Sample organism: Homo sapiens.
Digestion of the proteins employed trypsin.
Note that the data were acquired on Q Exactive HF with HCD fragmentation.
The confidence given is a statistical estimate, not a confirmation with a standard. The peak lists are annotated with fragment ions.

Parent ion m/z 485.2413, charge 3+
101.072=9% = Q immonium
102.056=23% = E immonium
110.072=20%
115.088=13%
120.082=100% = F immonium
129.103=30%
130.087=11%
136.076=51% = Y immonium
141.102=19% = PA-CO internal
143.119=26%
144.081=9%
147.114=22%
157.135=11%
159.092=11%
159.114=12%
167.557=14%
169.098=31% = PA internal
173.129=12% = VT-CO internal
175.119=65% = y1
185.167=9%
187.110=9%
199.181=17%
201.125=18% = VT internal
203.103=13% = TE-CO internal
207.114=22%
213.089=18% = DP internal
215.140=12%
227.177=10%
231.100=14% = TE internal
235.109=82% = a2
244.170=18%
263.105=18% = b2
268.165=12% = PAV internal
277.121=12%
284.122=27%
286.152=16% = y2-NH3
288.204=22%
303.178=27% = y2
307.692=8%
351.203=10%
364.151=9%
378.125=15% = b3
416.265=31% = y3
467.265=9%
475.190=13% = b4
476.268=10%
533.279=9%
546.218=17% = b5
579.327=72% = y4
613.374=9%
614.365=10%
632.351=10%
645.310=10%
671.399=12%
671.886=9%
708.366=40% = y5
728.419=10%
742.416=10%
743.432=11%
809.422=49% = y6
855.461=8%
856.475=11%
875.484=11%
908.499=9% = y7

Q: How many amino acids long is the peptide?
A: It has 12 residues.

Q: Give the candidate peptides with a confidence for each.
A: DFDPAVTEYIQR - near certain, 99%

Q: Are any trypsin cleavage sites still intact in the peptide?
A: There are none.

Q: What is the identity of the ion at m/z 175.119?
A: Ion: y1. m/z: 175.119. Corresponds to the last residue (R), charge 1+.

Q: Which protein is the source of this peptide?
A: Fructose-1,6-bisphosphatase 1 (FBP1, P09467), residues 219 to 230.

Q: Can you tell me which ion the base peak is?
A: m/z 120.082 corresponds to F immonium, i.e. the immonium ion of phenylalanine.